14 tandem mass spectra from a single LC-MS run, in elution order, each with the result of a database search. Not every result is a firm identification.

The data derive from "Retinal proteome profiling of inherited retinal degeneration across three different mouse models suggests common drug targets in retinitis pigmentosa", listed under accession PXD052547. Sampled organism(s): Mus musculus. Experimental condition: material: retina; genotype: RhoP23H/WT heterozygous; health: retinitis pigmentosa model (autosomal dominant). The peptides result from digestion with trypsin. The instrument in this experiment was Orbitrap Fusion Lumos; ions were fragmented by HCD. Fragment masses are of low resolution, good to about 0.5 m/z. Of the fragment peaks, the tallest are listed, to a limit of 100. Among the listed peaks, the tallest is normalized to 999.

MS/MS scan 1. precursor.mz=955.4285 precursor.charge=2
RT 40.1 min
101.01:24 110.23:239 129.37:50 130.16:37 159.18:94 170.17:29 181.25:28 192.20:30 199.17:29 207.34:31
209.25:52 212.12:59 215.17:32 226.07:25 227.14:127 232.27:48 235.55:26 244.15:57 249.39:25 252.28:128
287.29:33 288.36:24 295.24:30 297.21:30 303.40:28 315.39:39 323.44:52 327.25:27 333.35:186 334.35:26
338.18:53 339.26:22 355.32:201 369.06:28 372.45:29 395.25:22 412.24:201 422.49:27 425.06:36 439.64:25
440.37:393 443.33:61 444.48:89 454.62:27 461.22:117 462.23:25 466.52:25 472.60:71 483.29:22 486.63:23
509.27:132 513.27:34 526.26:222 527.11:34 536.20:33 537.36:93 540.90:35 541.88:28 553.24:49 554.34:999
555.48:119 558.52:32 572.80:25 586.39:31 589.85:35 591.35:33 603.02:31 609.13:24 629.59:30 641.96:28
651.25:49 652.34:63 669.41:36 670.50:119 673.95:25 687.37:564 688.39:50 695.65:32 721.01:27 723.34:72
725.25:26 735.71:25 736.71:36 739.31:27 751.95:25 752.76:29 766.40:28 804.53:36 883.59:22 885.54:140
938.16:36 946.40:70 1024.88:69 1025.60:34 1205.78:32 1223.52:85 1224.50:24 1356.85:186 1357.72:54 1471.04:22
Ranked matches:
  AC[Carbamidomethyl]AHNPTGTDPTPEQWK - 0.99
Formula: C81H120N24O28S
Monoisotopic mass: 1908.8425 Da
Protein: Aspartate aminotransferase, cytoplasmic (Got1, P05201)
Position in protein: 191-207
Organism: Mus musculus
Peak identities: 110.23 imm H | 159.18 imm W | 232.27 b2 | 303.40 b3 | 333.35 y2 | 412.24 a4 | 440.37 b4 | 443.33 y3-H2O | 444.48 y3-NH3 | 461.22 y3 | 462.23 y3 iso1 | 526.26 a5 | 536.20 b5-H2O | 537.36 b5-NH3 | 554.34 b5 | 555.48 b5 iso1 | 651.25 b6 | 669.41 y5-H2O | 687.37 y5 | 688.39 y5 iso1 | 885.54 y7 | 1025.60 b10 | 1223.52 b12 | 1224.50 b12 iso1 | 1356.85 y12 | 1357.72 y12 iso1

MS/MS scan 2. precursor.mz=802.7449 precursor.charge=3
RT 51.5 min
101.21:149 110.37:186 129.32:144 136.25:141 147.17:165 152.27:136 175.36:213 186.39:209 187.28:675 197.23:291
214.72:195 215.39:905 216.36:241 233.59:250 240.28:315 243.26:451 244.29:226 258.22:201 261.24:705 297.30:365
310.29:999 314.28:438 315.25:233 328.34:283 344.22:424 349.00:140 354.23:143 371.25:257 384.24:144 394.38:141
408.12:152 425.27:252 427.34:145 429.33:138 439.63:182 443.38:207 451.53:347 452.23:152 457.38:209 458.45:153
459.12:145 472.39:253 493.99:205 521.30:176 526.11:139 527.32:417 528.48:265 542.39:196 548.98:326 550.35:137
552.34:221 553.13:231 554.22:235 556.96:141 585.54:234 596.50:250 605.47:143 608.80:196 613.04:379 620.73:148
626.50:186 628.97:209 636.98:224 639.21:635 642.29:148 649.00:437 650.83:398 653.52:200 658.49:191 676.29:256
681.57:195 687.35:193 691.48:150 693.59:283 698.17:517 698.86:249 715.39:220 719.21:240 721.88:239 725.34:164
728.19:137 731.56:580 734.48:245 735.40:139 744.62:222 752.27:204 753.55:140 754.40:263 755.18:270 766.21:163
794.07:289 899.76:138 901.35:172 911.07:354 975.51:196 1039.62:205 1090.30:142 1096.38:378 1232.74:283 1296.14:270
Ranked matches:
  LTLEQGQQLVAEGHPGANQASTR isolated at M+1 - 0.60
Peak identities: 187.28 a2 | 310.29 b3-H2O | 328.34 b3 | 451.53 y9^2 | 457.38 b4 | 613.04 y12^2 | 642.29 b6 | 676.29 y6 | 698.17 y14^2 | 754.40 y15^2 | 901.35 y9 | 911.07 y18^2 | 1039.62 y20^2 | 1096.38 y21^2

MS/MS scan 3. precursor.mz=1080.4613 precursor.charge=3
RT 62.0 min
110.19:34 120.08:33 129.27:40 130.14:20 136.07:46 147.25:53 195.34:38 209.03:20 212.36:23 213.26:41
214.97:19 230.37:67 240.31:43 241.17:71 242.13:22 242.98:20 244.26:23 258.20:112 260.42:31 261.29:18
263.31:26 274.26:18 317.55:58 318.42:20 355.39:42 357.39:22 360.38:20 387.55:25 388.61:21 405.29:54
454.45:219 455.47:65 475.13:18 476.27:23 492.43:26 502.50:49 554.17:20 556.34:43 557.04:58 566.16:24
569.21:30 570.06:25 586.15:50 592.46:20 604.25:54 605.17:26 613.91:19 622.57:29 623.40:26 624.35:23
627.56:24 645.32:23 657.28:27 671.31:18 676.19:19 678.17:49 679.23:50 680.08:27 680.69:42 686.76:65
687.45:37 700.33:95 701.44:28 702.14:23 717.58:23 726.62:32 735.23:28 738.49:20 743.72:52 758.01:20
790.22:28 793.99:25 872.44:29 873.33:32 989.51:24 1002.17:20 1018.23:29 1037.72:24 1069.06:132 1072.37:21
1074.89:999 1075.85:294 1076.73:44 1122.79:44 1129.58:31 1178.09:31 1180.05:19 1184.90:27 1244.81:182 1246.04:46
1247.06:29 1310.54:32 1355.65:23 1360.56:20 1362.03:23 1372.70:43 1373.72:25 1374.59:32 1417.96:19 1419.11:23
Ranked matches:
  QEFDTMEDHAGDYTLLQDQEGDMDHGLK isolated at M+1 - 0.70
  QEFDTMEDHAGDYTLLQ[Deamidated]DQEGDMDHGLK - 0.10
Peak identities (best match): 110.19 imm H | 120.08 imm F | 129.27 y1-H2O | 136.07 imm Y | 147.25 y1 | 241.17 b2-NH3 | 258.20 b2 | 260.42 y2 | 405.29 b3 | 454.45 y4 | 455.47 y4 iso1 | 700.33 y6 | 701.44 y6 iso1 | 872.44 y8 | 1018.23 y18^2 | 1129.58 y10 | 1372.70 y12 | 1373.72 y12 iso1

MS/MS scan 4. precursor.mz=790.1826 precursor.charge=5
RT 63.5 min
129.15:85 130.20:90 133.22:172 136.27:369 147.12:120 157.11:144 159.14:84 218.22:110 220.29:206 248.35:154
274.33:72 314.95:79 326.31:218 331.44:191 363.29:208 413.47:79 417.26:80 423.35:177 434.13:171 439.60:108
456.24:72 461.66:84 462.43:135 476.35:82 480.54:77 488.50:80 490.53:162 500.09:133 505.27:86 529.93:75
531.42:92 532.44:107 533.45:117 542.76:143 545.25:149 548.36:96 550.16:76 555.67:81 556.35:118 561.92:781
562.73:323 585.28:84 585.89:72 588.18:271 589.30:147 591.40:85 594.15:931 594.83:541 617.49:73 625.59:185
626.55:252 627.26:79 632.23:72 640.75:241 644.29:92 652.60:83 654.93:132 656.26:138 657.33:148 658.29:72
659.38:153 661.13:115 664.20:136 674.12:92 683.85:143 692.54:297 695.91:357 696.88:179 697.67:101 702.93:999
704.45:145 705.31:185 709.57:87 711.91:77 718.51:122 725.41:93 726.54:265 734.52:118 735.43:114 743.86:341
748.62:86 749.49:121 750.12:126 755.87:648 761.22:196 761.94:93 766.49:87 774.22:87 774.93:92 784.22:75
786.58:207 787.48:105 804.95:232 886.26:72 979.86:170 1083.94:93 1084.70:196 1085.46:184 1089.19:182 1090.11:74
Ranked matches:
  C[Carbamidomethyl]SDAAGYPHATHDLEGPPLDAYSIQGQHTISPLDLAK isolated at M+1 - 0.65
  C[Carbamidomethyl]SDAAGYPHATHDLEGPPLDAYSIQGQ[Deamidated]HTISPLDLAK - 0.10
  C[Carbamidomethyl]SDAAGYPHATHDLEGPPLDAYSIQ[Deamidated]GQHTISPLDLAK - 0.05
Protein: Poly(rC)-binding protein 1 (Pcbp1, P60335)
Position in protein: 201-237
Organism: Mus musculus
Peak identities (best match): 133.22 a1 | 136.27 imm Y | 147.12 y1 | 218.22 y2 | 220.29 a2 | 248.35 b2 | 331.44 y3 | 363.29 b3 | 480.54 b9^2 | 505.27 b5 | 692.54 b13^2 | 725.41 b7 | 743.86 y7 | 755.87 y21^3 | 886.26 y16^2

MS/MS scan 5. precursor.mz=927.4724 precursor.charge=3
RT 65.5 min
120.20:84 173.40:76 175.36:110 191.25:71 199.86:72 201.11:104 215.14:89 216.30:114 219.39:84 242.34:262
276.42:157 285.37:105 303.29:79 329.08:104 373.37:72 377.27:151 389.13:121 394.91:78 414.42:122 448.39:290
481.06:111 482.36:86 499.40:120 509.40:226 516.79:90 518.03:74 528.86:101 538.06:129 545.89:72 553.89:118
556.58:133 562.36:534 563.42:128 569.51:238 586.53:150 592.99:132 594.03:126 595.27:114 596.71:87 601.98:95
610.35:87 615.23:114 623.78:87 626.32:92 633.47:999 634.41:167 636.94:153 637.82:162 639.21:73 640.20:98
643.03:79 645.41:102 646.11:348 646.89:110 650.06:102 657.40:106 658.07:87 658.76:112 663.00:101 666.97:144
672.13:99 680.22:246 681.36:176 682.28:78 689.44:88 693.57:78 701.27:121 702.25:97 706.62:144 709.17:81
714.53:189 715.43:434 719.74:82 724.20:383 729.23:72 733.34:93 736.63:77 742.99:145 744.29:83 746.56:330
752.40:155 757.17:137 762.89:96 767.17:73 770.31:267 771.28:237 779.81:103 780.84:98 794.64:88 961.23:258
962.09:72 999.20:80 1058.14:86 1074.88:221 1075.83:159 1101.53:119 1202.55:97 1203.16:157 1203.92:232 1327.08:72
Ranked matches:
  FAAEHTIFASNTSSLQITNIANATTR isolated at M+1 - 0.85
Formula: C120H191N35O41
Monoisotopic mass: 2778.3937 Da
Protein: Hydroxyacyl-coenzyme A dehydrogenase, mitochondrial (Hadh, Q61425)
Position in protein: 137-162
Organism: Mus musculus
Peak identities: 120.20 imm F | 175.36 y1 | 191.25 a2 | 219.39 b2 | 276.42 y2 | 377.27 y3 | 448.39 y4 | 562.36 y5 | 563.42 y5 iso1 | 633.47 y6 | 634.41 y6 iso1 | 646.11 b12^2 | 657.40 b6 | 689.44 b13^2 | 724.20 b14-H2O^2 | 733.34 b14^2 | 736.63 y14-H2O^2 | 746.56 y7 | 752.40 b7-H2O | 770.31 b7 | 1202.55 b23^2 or y11

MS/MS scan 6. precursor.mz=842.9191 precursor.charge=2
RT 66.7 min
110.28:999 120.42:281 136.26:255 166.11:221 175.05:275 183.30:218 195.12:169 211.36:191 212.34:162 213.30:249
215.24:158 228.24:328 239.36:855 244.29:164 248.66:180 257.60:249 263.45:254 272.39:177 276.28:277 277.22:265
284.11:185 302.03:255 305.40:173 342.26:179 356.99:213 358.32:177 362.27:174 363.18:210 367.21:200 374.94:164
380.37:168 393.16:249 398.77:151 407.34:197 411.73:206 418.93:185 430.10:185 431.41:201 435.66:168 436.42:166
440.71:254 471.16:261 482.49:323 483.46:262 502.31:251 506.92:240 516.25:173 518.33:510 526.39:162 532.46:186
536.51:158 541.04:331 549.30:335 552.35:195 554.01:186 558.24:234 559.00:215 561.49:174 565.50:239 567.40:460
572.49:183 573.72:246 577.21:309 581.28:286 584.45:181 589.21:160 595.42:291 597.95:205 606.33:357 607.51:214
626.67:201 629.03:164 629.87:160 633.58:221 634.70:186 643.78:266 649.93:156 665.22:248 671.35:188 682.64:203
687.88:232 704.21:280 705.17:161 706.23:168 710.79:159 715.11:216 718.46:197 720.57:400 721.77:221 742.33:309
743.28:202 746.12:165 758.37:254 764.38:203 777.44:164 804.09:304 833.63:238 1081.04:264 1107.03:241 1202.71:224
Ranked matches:
  HTQDIDVIEDVMLR isolated at M+1 - 0.98
Formula: C71H118N20O25S
Monoisotopic mass: 1682.8298 Da
Protein: Endonuclease domain-containing 1 protein (Endod1, Q8C522)
Position in protein: 239-252
Organism: Mus musculus
Peak identities: 175.05 y1 | 211.36 a2 | 239.36 b2 | 367.21 b3 | 482.49 b4 | 518.33 y4 | 567.40 a5 | 595.42 b5 | 633.58 y5 | 833.63 precursor-H2O^2 | 1202.71 y10

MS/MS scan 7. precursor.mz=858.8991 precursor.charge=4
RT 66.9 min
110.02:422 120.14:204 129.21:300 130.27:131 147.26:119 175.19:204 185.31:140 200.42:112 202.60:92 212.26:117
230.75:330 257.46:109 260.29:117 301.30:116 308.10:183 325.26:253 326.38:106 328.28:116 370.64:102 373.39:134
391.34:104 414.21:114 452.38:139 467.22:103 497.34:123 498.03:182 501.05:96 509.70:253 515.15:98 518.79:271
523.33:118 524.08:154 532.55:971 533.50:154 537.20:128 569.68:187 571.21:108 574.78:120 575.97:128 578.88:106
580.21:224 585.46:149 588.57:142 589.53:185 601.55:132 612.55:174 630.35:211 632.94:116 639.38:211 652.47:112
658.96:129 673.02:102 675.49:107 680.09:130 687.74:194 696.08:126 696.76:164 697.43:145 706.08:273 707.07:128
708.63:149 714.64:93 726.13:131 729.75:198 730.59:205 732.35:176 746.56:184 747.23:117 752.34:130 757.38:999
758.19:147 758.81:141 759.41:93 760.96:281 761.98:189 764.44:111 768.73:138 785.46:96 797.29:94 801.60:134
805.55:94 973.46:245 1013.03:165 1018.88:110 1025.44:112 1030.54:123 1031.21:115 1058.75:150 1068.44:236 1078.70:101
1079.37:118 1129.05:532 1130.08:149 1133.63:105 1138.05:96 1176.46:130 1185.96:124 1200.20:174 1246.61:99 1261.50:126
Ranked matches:
  EGSSHNWQHITDQ[Deamidated]IGMFC[Carbamidomethyl]FTGLKPEQVER - 0.35
Peak identities: 110.02 imm H | 120.14 imm F | 175.19 y1 | 532.55 b9^2 | 639.38 b11^2 | 696.76 b12^2 | 757.38 y6 | 758.19 y6 iso1 | 1078.70 y18^2 | 1129.05 y19^2 | 1176.46 b10

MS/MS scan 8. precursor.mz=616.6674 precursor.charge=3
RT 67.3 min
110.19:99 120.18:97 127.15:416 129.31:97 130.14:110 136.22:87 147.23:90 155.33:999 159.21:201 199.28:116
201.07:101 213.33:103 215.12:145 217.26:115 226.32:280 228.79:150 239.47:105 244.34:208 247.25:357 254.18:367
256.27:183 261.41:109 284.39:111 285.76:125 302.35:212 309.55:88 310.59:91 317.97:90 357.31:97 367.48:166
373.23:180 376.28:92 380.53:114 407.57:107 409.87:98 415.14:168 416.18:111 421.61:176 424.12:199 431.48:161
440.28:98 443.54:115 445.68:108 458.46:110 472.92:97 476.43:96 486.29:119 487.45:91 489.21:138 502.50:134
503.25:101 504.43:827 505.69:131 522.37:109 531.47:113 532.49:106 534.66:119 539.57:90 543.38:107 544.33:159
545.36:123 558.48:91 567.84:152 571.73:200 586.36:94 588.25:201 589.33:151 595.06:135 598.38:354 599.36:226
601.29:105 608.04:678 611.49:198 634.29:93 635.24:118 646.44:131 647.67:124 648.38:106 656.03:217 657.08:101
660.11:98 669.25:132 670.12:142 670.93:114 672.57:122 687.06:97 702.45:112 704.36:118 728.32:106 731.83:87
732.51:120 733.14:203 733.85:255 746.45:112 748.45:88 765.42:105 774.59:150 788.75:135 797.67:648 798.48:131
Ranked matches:
  GPVPWHTINLDLPPYK isolated at M+1 - 0.90
Formula: C89H131N21O22
Monoisotopic mass: 1845.9778 Da
Protein: Acid ceramidase (Asah1, Q9WV54)
Position in protein: 44-59
Organism: Mus musculus
Peak identities: 110.19 imm H | 127.15 a2 | 136.22 imm Y | 147.23 y1 | 155.33 b2 | 159.21 imm W | 226.32 a3 | 254.18 b3 | 504.43 y4 | 558.48 b10^2 | 656.03 y11^2 | 672.57 b12^2 | 732.51 y6 | 797.67 y13^2

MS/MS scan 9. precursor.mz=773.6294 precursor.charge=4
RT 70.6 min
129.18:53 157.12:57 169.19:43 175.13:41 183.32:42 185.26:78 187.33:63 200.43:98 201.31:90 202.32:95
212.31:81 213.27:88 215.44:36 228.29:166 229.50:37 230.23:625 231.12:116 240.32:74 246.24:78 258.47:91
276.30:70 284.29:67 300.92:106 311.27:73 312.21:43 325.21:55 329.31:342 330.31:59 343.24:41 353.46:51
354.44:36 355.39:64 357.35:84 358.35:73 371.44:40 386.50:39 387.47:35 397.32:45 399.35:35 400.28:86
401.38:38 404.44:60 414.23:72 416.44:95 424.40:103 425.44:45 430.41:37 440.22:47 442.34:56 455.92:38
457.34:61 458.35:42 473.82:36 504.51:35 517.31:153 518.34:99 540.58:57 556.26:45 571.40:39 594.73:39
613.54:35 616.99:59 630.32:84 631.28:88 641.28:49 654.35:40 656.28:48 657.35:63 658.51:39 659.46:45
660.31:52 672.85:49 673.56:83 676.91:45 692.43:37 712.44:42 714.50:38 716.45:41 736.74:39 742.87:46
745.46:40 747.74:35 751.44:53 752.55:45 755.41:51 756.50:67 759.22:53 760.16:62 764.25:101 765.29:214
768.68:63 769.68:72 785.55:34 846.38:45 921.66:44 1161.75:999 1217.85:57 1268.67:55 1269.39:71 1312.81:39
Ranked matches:
  DNVAGVTLPVFEHYHEGTDSYELTGLAR isolated at M+1 - 0.85
Formula: C137H204N36O46
Monoisotopic mass: 3089.4730 Da
Protein: V-type proton ATPase subunit D (Atp6v1d, P57746)
Position in protein: 99-126
Organism: Mus musculus
Peak identities: 175.13 y1 | 202.32 a2 | 212.31 b2-H2O | 213.27 b2-NH3 | 228.29 y2-H2O | 230.23 b2 | 246.24 y2 | 329.31 b3 | 400.28 b4 | 416.44 y4 | 457.34 b5 | 517.31 y5 | 556.26 b6 | 630.32 y6 | 657.35 b7 | 1217.85 y21^2

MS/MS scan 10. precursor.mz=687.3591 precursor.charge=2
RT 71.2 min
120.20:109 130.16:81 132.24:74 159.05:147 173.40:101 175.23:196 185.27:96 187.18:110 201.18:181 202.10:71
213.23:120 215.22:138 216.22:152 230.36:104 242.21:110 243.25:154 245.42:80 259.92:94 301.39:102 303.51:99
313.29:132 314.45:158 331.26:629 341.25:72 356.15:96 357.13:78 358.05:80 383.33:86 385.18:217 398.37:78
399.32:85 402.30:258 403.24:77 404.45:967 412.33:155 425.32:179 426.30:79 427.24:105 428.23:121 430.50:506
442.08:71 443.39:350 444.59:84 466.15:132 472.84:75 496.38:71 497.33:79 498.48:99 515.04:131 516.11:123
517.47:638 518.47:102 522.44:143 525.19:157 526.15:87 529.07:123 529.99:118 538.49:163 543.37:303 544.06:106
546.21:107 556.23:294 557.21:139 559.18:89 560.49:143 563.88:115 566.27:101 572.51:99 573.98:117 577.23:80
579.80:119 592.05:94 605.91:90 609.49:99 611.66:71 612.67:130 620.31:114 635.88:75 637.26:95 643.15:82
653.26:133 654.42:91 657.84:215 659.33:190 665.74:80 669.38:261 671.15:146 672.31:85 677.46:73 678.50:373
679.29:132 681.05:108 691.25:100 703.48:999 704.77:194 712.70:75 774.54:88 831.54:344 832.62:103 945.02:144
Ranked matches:
  TGGDVLQWITQR - 0.99
Formula: C60H96N18O19
Monoisotopic mass: 1372.7099 Da
Protein: Regulator of G-protein signaling 9 (Rgs9, O54828)
Position in protein: 51-62
Organism: Mus musculus
Peak identities: 175.23 y1 | 216.22 b3 | 313.29 b4-H2O | 331.26 b4 | 402.30 a5 | 404.45 y3 | 412.33 b5-H2O | 430.50 b5 | 472.84 y7^2 | 517.47 y4 | 518.47 y4 iso1 | 522.44 y8^2 | 543.37 b6 | 678.50 precursor-H2O^2 | 703.48 y5 | 831.54 y6 | 832.62 y6 iso1

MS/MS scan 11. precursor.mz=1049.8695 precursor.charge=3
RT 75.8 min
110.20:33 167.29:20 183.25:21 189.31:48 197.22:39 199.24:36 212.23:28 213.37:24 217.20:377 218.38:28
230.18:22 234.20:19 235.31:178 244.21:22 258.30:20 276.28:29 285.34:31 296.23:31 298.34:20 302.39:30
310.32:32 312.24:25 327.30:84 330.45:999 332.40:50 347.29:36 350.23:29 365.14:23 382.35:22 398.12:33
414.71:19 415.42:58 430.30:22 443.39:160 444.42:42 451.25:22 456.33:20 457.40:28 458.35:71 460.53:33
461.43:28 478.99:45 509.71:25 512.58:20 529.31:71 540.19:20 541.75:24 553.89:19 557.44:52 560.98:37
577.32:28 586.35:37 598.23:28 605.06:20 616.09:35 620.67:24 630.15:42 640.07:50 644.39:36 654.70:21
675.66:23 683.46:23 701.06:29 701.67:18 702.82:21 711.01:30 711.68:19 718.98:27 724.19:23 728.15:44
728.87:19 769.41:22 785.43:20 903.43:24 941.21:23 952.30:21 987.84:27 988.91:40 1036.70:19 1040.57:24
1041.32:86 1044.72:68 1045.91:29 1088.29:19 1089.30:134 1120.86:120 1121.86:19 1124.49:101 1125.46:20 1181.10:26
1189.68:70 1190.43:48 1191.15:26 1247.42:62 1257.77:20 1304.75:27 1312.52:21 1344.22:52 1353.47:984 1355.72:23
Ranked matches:
  SELLPNDMASLGTTALQ[Deamidated]FHPAGPLQTPSPR - 0.75
  SELLPNDMASLGTTALQFHPAGPLQTPSPR isolated at M+1 - 0.15
Protein: Isoform 2 of C-terminal-binding protein 2 (Ctbp2, P56546-2)
Position in protein: 370-399
Organism: Mus musculus
Peak identities (best match): 110.20 imm H | 217.20 b2 | 312.24 b3-H2O | 330.45 b3 | 443.39 b4 | 444.42 b4 iso1 | 456.33 y4 | 557.44 y5 | 769.41 b7 | 1040.57 b10-H2O | 1089.30 y21^2 | 1120.86 y11 | 1121.86 y11 iso1 | 1124.49 y22^2 | 1257.77 y12 | 1304.75 y25^2 | 1353.47 y26^2

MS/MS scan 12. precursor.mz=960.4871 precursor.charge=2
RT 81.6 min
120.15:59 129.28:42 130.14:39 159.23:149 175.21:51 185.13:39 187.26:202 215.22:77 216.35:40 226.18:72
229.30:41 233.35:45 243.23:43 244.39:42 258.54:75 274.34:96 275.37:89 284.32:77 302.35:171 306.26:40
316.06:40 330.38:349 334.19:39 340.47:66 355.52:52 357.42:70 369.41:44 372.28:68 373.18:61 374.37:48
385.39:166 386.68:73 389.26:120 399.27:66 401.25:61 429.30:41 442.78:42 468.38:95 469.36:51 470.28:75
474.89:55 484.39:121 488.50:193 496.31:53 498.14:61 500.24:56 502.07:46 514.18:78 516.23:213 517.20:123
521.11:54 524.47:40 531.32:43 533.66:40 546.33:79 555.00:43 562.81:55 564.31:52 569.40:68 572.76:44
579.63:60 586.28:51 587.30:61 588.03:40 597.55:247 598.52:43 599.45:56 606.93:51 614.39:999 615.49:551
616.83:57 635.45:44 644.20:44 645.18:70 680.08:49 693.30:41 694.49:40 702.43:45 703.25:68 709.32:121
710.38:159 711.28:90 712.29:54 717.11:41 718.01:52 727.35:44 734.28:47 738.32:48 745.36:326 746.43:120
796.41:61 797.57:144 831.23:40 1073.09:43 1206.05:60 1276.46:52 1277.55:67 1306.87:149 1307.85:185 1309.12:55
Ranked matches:
  ATENDIANFFSPLN[Deamidated]PIR - 0.80
Peak identities: 120.15 imm F | 175.21 y1 | 274.34 a3 | 284.32 b3-H2O | 302.35 b3 | 385.39 y3 | 399.27 b4-NH3 | 514.18 b5-NH3 | 531.32 b5 | 710.38 y6 | 711.28 y6 iso1 | 797.57 y7 | 1307.85 b12

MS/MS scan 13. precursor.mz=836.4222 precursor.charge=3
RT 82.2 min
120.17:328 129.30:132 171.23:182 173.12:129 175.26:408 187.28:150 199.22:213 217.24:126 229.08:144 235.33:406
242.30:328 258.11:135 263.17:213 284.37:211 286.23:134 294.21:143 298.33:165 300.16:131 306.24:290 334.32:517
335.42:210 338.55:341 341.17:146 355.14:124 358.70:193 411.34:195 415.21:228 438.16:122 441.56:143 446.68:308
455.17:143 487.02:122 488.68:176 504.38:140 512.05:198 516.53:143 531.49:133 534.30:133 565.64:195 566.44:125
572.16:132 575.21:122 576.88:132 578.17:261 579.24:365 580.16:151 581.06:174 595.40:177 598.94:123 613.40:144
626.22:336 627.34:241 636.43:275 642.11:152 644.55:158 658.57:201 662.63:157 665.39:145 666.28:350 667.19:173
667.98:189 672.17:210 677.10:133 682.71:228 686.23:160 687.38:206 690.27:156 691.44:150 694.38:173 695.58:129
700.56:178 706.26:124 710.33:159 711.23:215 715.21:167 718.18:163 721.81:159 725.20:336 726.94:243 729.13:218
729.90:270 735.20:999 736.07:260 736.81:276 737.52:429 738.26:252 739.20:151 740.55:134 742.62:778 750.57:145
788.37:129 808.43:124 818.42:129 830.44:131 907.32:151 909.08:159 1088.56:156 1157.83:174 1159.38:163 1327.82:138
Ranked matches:
  FWLADC[Carbamidomethyl]HQVLETVGLASQLYR isolated at M+1 - 0.85
Formula: C114H172N30O32S
Monoisotopic mass: 2505.2475 Da
Protein: Ankyrin-3 (Ank3, G5E8K5)
Position in protein: 1284-1304
Organism: Mus musculus
Peak identities: 120.17 imm F | 175.26 y1 | 306.24 a2 | 334.32 b2 | 338.55 y2 | 579.24 y4 | 580.16 y4 iso1 | 666.28 y5 | 667.19 y5 iso1 | 700.56 b11^2 | 725.20 y13^2 | 737.52 y6 | 830.44 precursor-H2O^3 | 1157.83 b9 or b20-H2O^2

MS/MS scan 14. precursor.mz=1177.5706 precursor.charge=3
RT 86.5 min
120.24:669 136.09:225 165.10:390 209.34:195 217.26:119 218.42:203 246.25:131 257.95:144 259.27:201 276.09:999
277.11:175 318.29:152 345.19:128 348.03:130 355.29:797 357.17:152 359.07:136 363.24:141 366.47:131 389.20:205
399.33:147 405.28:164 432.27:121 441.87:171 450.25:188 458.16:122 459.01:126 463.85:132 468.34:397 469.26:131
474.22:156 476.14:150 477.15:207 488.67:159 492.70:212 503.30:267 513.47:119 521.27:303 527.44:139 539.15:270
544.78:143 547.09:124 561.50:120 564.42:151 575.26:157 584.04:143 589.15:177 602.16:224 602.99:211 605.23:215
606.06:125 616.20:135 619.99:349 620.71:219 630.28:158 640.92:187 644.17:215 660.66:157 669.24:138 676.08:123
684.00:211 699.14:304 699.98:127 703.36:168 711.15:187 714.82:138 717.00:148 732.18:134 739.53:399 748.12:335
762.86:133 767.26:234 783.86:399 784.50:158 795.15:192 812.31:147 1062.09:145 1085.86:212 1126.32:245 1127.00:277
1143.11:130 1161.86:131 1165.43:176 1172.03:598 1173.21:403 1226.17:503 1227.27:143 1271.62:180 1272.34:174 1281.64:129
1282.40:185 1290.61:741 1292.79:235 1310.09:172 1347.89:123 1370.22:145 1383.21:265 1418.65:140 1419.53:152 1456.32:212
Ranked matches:
  FQSSAVM[Oxidation]ALQ[Deamidated]EASEAYLVGLFEDTNLC[Carbamidomethyl]AIHAK - 0.45
  FQSSAVM[Oxidation]ALQEASEAYLVGLFEDTNLC[Carbamidomethyl]AIHAK isolated at M+1 - 0.30
  FQSSAVM[Oxidation]ALQEASEAYLVGLFEDTN[Deamidated]LC[Carbamidomethyl]AIHAK - 0.15
Peak identities (best match): 120.24 imm F | 136.09 imm Y | 276.09 b2 | 345.19 b3-H2O | 355.29 y3 | 363.24 b3 | 450.25 b4 or y4-H2O | 463.85 y8^2 | 468.34 y4 | 469.26 y4 iso1 | 521.27 b5 or y5-H2O | 539.15 y5 | 602.16 b6-H2O | 699.14 y6 | 699.98 y6 iso1 | 767.26 b7 | 812.31 y7 | 1126.32 y20^2 | 1161.86 y21^2 | 1226.17 y22^2 | 1271.62 y11 | 1290.61 y23^2 | 1418.65 y12 | 1419.53 y12 iso1 | 1456.32 y26^2